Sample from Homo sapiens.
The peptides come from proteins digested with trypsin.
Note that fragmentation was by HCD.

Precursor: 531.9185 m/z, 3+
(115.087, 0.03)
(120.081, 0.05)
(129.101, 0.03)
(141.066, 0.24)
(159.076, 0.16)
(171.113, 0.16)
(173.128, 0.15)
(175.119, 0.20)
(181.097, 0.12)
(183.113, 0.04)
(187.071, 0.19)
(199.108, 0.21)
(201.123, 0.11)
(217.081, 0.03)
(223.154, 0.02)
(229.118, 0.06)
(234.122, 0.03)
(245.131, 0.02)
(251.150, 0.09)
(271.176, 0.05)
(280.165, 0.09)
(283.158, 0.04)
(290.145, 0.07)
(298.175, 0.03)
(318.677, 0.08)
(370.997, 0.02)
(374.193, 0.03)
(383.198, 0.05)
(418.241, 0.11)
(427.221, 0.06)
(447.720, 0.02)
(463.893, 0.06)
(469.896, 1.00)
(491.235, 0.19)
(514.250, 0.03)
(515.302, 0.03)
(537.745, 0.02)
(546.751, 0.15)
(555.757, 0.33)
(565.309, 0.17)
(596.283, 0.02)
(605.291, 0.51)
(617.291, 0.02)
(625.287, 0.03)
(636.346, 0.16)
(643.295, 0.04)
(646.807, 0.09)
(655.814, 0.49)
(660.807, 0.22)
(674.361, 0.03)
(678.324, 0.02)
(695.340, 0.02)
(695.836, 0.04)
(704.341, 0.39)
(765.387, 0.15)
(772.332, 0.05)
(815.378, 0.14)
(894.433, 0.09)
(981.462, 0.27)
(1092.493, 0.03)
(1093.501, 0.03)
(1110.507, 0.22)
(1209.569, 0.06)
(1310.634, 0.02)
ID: ADPTVESEEAFKN(deam)R (confident)
Mods: deamidation on N13
Formula: C67H104N18O27
Precursor error: +1.2 ppm
Matched intensity: 85%
Bonds covered: 12 of 13
Protein: Mortality factor 4-like protein 2 (MORF4L2, Q15014)
Position in protein: 105-118
Organism: Homo sapiens
Annotated peaks:
| m/z | ion |
|---|---|
| 120.081 | immonium F |
| 159.076 | a2+ |
| 171.113 | int. PT-CO |
| 173.128 | int. TV-CO |
| 175.119 | y1+ |
| 181.097 | int. PT-H2O |
| 183.113 | int. TV-H2O |
| 187.071 | b2+ |
| 199.108 | int. PT |
| 201.123 | int. TV |
| 217.081 | int. ES |
| 229.118 | int. VE |
| 280.165 | int. PTV-H2O |
| 283.158 | y4++ |
| 290.145 | y2+ |
| 298.175 | int. PTV |
| 318.677 | y5++ |
| 374.193 | y6-H2O++ |
| 383.198 | y6++ |
| 418.241 | y3+ |
| 427.221 | int. PTVE |
| 447.720 | y7++ |
| 469.896 | y12+++ |
| 491.235 | y8++ |
| 514.250 | int. PTVES |
| 546.751 | y9-H2O++ |
| 555.757 | y9++ |
| 565.309 | y4+ |
| 596.283 | y10-H2O++ |
| 605.291 | y10++ |
| 636.346 | y5+ |
| 643.295 | int. PTVESE |
| 646.807 | y11-H2O++ |
| 655.814 | y11++ |
| 695.340 | y12-H2O++ |
| 695.836 | y12-H2O++ isotope |
| 704.341 | y12++ |
| 765.387 | y6+ |
| 894.433 | y7+ |
| 981.462 | y8+ |
| 1092.493 | y9-H2O+ |
| 1093.501 | y9-H2O+ isotope |
| 1110.507 | y9+ |
| 1209.569 | y10+ |